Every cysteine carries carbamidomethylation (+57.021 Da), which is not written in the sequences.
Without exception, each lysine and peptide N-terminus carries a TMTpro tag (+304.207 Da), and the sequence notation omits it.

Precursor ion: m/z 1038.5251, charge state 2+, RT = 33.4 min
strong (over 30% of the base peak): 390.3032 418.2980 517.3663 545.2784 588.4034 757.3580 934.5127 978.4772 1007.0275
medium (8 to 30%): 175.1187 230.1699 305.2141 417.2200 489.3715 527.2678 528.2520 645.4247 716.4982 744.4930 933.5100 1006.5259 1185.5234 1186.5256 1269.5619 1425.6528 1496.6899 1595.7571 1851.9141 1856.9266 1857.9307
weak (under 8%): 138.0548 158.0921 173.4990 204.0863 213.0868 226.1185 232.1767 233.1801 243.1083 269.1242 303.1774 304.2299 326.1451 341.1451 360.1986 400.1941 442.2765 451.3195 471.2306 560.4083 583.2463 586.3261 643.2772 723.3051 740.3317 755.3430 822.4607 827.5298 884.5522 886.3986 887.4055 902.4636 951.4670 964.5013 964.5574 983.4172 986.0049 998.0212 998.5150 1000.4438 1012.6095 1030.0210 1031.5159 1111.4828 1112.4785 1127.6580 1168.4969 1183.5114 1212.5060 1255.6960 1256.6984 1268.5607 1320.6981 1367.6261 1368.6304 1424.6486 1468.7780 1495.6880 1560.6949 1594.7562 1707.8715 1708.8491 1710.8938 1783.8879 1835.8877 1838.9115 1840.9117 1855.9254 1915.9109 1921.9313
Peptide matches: {"LVAGVM[+15.9949]GQNEPDQGGQR": "confident, 99%"}
Modified residues: oxidation on M6
Elemental formula: C79[13C]7H143N25[15N]2O30S
Precursor mass error: -1.6 ppm
Intensity explained: 58%
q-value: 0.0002
Protein match: 3-hydroxyacyl-CoA dehydrogenase type-2 (Hsd17b10, O70351)
Protein's organism: Rattus norvegicus
Neutral mass: 2075.036 Da
Interpreted peaks:
mz,ion
175.1187,y1
303.1774,y2
360.1986,y3
417.2200,y4
545.2784,y5
757.3580,y7
886.3986,y8
1000.4438,y9
1185.5234,y11
418.2980,b1
517.3663,b2
588.4034,b3
645.4247,b4
744.4930,b5
158.0921,y1-NH3
400.1941,y4-NH3
528.2520,y5-NH3
643.2772,y6-NH3
740.3317,y7-NH3
983.4172,y9-NH3
1111.4828,y10-NH3
1168.4969,y11-NH3
1268.5607,y12-CH4SO
1367.6261,y13-CH4SO
1424.6486,y14-CH4SO
1495.6880,y15-CH4SO
1594.7562,y16-CH4SO
827.5298,b6-CH4SO
884.5522,b7-CH4SO
1012.6095,b8-CH4SO
1255.6960,b10-CH4SO
390.3032,a1
489.3715,a2
560.4083,a3
716.4982,a5
1006.5259,prec-CH4SO^2
1030.0210,prec-NH3^2
213.0868,int. PD
243.1083,int. QN
341.1451,int. NEP
583.2463,int. PDQGGQ
305.2141,intact tag
887.4055,y8+i
1112.4785,y10-NH3+i
1186.5256,y11+i
1256.6984,b10-CH4SO+i
1269.5619,y12-CH4SO+i
1368.6304,y13-CH4SO+i

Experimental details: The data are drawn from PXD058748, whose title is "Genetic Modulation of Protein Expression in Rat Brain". Sample source (organism): Rattus norvegicus. Proteolysis: trypsin. Note that the data were acquired on Orbitrap Fusion with HCD fragmentation.